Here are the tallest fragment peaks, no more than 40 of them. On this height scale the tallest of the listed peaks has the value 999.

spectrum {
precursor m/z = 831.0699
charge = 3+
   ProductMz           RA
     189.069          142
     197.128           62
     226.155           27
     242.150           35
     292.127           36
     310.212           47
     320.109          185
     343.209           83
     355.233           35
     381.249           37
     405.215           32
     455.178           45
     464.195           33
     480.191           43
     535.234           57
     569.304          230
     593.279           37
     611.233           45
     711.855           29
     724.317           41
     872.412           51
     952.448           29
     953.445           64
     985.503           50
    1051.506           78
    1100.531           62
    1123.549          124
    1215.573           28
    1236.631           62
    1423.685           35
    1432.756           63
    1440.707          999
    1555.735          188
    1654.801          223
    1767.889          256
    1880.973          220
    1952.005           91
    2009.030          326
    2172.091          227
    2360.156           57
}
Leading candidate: MGMYGALIVDPKDDSNSKPEPAR [firm]
Modifications: none
Calculated mass: 2490.1883 Da
Precursor error: -0.2 ppm
Organism: Nitrososphaera viennensis
Residues whose order the peaks leave open: P11-D13, S15-K18, P19-E20, P21-R23
Fragment annotation: y3 343.21; y5 569.30; y9 985.50; y10 1100.53; y13 1440.71; y14 1555.74; y15 1654.80; y16 1767.89; y17 1880.97; y18 1952.01; y19 2009.03; y20 2172.09; y22 2360.16; b2 189.07; b3 320.11; b6 611.23; b7 724.32; y13-17 1423.69; y13-18^2 711.86; b18-17^2 953.45; internal-PK 226.16; internal-GAL 242.15; internal-YGA 292.13; internal-GALI 355.23; internal-YGAL 405.22

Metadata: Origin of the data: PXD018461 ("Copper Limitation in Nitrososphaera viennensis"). The biological material was derived from Nitrososphaera viennensis EN76. Experimental condition: strain: EN76; material: cells; treatment: copper limitation (TETA chelator); time: 13 days; extract: TRIzol protein extract. The digesting enzyme was trypsin. The instrument used was Q Exactive Plus. Note that fragments of known charge are reported as if singly charged.